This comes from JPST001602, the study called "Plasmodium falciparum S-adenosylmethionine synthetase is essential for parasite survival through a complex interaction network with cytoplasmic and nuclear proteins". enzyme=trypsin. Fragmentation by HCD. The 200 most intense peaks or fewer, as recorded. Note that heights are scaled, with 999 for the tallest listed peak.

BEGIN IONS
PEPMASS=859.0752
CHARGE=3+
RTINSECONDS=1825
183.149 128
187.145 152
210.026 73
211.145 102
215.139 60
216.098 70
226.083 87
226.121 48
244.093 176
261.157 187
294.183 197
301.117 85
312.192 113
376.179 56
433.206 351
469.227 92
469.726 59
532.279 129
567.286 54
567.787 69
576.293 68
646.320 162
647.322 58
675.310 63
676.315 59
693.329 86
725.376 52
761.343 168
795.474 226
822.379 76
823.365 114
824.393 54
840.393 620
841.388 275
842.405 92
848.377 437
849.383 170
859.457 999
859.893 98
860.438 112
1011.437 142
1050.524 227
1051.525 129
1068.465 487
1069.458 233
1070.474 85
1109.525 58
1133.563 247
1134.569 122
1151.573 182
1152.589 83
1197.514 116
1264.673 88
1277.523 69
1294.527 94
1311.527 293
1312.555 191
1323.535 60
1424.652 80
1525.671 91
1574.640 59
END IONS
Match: KNEYGTFPITINEGYSDNVGDNK
Match confidence: 0.99
Calculated monoisotopic mass: 2574.1874 Da | Mass error: +6.3 ppm | Matched intensity: 69% | Bond coverage: 16 of 22 | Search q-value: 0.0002
Peak assignments: 840.39 -> b7; 1068.47 -> y10; 848.38 -> y8; 433.21 -> y4; 1311.53 -> y12; 1133.56 -> b10-H2O; 1050.52 -> b9; 294.18 -> internal PIT-H2O; 261.16 -> y2; 1151.57 -> b10; 244.09 -> internal NE; 849.38 -> y8 13C; 761.34 -> y7; 646.32 -> y6; 187.15 -> internal IT-CO; 1011.44 -> y9; 532.28 -> y5; 1051.53 -> b9 13C; 183.15 -> internal PI-CO; 1134.57 -> b10-H2O 13C; 1197.51 -> y11; 823.37 -> b7-NH3; 312.19 -> internal PIT; 211.15 -> internal PI; 1294.53 -> y12-NH3; 469.23 -> b8++; 1525.67 -> y14; 1264.67 -> b11; 226.08 -> internal NE-H2O; 693.33 -> b6; 301.12 -> internal NEG; 1424.65 -> y13; 822.38 -> b7-H2O; 216.10 -> internal NE-CO; 567.79 -> b10-NH3++; 576.29 -> b10++; 675.31 -> b6-H2O; 215.14 -> internal IT; 469.73 -> b8++ 13C; 647.32 -> y6 13C; 376.18 -> y3; 567.29 -> b10-H2O++; 226.12 -> b2-NH3